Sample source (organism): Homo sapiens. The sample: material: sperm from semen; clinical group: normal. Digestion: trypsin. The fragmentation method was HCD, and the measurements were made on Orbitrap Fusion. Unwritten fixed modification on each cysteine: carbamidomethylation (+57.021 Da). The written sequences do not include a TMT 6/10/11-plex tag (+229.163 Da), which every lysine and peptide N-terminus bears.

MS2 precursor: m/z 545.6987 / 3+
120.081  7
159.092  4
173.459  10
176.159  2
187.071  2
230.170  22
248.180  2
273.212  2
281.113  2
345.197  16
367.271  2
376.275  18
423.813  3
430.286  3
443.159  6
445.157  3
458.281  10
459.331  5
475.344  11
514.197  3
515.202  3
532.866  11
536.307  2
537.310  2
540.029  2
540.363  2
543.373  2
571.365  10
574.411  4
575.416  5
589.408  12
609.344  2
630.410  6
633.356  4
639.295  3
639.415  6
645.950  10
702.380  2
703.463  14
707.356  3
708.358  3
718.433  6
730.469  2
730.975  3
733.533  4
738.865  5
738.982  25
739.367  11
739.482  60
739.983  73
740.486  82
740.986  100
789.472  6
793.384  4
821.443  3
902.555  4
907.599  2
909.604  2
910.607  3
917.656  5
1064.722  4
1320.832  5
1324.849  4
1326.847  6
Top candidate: DIIFAIKK (very high, 99%)
PTMs: only the fixed ones
Chemical formula: C70[13C]12H138N13[15N]3O17
Calculated mass: 1634.0739 Da
Error: +0.2 ppm
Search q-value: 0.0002
Protein match: Pyruvate dehydrogenase E1 component subunit beta, mitochondrial (PDHB, P11177)
Position in protein: 348-355
Precursor neutral mass: 1634.074 Da
Fragment matches: 120.08 is Imm-F | 230.17 is whole tag | 345.20 is b(1) | 367.27 is y(2)++ | 376.28 is y(1) | 423.81 is y(3)++ | 430.29 is a(2) | 458.28 is b(2) | 459.33 is y(4)++ | 532.87 is y(5)++ | 540.03 is prec-NH3+++ | 540.36 is prec-NH3+++ 13C | 543.37 is a(3) | 571.37 is b(3) | 589.41 is y(6)++ | 630.41 is b(7)++ | 645.95 is y(7)++ | 718.43 is b(4) | 733.53 is y(2) | 789.47 is b(5) | 902.56 is b(6) | 917.66 is y(4) | 1064.72 is y(5)